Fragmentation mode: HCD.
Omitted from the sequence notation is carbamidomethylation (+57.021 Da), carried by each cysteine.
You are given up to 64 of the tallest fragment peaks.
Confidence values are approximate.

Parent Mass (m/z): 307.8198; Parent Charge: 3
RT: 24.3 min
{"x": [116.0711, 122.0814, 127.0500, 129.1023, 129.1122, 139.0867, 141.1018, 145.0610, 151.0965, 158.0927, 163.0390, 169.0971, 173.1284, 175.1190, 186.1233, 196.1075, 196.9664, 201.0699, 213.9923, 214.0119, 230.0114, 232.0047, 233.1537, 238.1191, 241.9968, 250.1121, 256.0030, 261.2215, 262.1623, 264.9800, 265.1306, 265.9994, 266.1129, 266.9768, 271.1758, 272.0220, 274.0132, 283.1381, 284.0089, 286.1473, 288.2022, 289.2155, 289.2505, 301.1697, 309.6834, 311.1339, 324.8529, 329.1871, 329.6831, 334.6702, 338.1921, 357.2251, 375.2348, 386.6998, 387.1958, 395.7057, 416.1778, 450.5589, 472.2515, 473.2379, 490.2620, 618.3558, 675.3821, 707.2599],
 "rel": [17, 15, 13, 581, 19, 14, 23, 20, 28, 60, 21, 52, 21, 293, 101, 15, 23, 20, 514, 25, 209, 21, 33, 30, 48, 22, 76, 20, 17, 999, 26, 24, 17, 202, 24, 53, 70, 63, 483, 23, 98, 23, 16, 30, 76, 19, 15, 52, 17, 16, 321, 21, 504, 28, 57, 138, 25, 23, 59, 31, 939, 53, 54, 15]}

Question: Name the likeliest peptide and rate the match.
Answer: MDGKDSIR 99%

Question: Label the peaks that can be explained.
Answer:
y4: 490.2620
y3: 375.2348
y6 2+: 338.1921
y1: 175.1190
y7 2+: 395.7057
int(GK): 186.1233
y2: 288.2022
y5 2+: 309.6834
y1-NH3: 158.0927
y4-H2O: 472.2515
y7-NH3 2+: 387.1958
y6: 675.3821
y5: 618.3558
y6-H2O 2+: 329.1871
y4-NH3: 473.2379
y5-NH3 2+: 301.1697
y7-H2O 2+: 386.6998
int(DGKD): 416.1778
y2-NH3: 271.1758
y3-H2O: 357.2251
imm. R: 129.1122
y6-NH3 2+: 329.6831

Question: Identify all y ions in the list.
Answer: y1, y2, y3, y4, y5, y6 and y7.